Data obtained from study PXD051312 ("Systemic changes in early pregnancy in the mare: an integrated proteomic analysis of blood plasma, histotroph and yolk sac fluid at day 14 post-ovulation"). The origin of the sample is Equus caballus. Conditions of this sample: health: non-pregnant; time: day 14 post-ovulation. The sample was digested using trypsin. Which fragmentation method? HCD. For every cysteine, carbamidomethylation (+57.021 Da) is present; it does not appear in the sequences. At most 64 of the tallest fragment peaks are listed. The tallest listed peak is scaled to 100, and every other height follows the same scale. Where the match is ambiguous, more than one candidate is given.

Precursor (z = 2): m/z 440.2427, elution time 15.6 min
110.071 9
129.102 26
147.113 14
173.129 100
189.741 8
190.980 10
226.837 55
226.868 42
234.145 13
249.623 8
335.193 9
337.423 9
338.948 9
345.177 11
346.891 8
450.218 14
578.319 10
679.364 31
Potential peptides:
- SITKDTSK	99%
Chemical formula: C36H66N10O15; Theoretical neutral mass: 878.4709 Da; Intensity explained: 59%; Cleavages seen: 6 of 7; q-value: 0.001; Neutral mass: 878.471 Da; Termini: one end was not made by the enzyme; Order not shown by the fragments: S1-I2
Annotated peaks: a(2) = 173.129, y(6) = 679.364, y(1)-H2O = 129.102, y(1) = 147.113, y(4) = 450.218, y(2) = 234.145, internal TKD = 345.177, y(5) = 578.319, y(3) = 335.193